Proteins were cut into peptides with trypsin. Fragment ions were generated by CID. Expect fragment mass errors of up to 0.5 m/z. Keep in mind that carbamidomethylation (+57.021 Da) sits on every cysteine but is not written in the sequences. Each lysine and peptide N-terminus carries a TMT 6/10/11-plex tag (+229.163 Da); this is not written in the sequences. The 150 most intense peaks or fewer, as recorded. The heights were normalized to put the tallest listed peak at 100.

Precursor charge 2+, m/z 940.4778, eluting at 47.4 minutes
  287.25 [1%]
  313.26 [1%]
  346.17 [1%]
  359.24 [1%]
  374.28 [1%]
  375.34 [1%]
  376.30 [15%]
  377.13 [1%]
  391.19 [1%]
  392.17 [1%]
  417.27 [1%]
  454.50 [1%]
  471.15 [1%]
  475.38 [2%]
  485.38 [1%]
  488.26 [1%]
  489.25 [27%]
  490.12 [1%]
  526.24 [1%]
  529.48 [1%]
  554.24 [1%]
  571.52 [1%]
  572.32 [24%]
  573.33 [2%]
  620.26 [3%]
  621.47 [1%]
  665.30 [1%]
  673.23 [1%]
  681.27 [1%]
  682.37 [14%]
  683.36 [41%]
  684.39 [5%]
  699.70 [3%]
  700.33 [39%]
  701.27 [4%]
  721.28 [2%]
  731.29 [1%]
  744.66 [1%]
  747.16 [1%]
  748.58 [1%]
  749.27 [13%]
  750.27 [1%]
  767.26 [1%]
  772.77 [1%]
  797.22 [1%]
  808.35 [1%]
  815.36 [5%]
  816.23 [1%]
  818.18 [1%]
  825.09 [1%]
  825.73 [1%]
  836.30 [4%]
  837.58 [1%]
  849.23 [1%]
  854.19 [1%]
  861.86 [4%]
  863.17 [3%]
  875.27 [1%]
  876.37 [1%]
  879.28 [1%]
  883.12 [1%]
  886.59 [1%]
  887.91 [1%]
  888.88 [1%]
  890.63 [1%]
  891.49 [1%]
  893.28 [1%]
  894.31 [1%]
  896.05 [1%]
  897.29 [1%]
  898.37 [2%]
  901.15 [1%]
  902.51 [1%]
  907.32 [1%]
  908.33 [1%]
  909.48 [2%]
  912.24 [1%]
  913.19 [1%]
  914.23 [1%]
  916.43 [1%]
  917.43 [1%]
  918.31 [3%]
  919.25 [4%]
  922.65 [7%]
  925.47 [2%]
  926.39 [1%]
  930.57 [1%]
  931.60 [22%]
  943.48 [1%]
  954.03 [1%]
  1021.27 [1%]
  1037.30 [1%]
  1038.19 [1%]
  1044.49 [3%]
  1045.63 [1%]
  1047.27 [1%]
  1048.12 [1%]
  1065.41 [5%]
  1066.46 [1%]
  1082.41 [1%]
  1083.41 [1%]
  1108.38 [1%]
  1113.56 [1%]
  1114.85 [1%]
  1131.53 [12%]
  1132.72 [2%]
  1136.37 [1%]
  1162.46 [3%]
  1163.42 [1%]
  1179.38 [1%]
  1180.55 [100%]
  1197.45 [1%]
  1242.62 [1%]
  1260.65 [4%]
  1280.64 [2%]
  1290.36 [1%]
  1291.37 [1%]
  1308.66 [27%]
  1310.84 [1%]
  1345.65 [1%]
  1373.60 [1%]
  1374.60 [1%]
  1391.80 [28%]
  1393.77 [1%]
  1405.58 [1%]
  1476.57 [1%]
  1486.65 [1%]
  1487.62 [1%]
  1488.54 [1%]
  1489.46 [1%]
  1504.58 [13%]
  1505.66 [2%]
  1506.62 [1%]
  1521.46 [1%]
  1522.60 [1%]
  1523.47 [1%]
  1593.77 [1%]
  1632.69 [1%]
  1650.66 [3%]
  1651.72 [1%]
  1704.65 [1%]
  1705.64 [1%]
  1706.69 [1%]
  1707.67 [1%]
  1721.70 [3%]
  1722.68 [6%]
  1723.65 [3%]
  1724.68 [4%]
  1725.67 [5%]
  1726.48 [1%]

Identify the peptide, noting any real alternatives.
GSDMESTQDQPVK
Confidence: 0.99
Other candidates: n/a

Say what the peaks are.
b(9)	1180.55
y(4)-NH3	683.36
y(4)	700.33
y(10)	1391.80
b(10)	1308.66
b(3)	489.25
y(3)	572.32
precursor-H2O^2+	931.60
y(1)	376.30
y(4)-H2O	682.37
b(12)	1504.58
b(5)	749.27
y(8)	1131.53
y(5)	815.36
b(8)	1065.41
y(4)-NH3 isotope	684.39
b(6)	836.30
y(9)	1260.65
y(4) isotope	701.27
b(7)-H2O	919.25
y(7)	1044.49
b(9)-H2O	1162.46
b(4)	620.26
a(10)	1280.64
b(12) isotope	1505.66
y(2)	475.38
y(3) isotope	573.33
a(5)	721.28
y(8) isotope	1132.72
b(3) isotope	490.12
b(5) isotope	750.27
y(1) isotope	377.13
b(8) isotope	1066.46
y(7) isotope	1045.63
y(5) isotope	816.23

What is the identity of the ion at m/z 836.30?
m/z 836.30 represents b(6), namely the first 6 residues (GSDMES), charge 1+.

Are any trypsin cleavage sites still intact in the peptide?
There are none.